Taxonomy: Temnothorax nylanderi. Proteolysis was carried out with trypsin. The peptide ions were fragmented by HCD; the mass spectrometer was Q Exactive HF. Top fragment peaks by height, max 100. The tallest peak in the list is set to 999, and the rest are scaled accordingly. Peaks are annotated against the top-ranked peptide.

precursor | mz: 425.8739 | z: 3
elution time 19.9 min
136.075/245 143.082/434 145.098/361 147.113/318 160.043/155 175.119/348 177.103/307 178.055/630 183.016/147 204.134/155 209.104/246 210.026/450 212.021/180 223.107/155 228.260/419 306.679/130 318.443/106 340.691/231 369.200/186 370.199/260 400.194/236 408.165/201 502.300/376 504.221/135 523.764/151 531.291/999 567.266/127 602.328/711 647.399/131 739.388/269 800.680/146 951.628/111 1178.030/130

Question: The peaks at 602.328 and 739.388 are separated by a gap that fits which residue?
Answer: The distance between the peaks is 137.060, which fits the residue mass of histidine (H), 137.059.

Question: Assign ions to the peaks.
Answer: {"y1": 175.119, "y5": 531.291, "y6": 602.328, "y7": 739.388, "y7++": 370.199, "y10++": 523.764, "y11++": 567.266, "b2": 143.082, "imm(Y)": 136.075}

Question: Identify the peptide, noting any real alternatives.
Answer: AASSGYHAPTSAR
Match confidence: high

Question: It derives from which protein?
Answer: Protein ROP isoform X1 (LOC112453834, A0A6J1PN71, Temnothorax curvispinosus), residues 503 to 515; it is shared, with other genes numbering 1.